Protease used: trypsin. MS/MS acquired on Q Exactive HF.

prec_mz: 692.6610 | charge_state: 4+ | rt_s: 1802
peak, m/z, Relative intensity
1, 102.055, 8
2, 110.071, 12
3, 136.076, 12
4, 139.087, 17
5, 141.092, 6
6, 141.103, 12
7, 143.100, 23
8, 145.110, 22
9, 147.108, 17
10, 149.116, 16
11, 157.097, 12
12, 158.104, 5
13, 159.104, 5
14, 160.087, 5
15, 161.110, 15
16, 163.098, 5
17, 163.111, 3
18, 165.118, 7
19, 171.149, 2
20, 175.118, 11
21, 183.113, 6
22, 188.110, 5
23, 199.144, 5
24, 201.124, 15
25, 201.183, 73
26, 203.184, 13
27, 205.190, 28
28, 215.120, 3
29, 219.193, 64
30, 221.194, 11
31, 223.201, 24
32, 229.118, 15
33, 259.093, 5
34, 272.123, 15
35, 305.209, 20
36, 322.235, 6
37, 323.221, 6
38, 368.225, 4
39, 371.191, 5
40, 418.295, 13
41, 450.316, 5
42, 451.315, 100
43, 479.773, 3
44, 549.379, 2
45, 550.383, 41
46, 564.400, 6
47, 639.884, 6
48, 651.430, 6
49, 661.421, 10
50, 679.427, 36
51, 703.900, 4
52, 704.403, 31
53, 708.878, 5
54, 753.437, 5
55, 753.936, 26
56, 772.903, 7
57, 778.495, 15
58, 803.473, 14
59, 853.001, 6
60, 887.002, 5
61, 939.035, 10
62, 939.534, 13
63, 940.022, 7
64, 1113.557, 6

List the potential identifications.
(+304.21)-K(+304.21)NINAEEVVVGDLVEVK(+304.21) - confident, 99%

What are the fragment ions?
451.315 y1, 550.383 y2, 679.427 y3, 778.495 y4, 639.884 b6++, 704.403 b7++, 753.936 b8++, 803.473 b9++, 853.001 b10++, 939.035 b12++, 661.421 y3-H2O, 272.123 int. VGD, 371.191 int. VVGD, 102.055 Imm-E, 305.209 tag ion, 939.534 b12++ iso1

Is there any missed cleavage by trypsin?
Yes: after K1 (1 in all).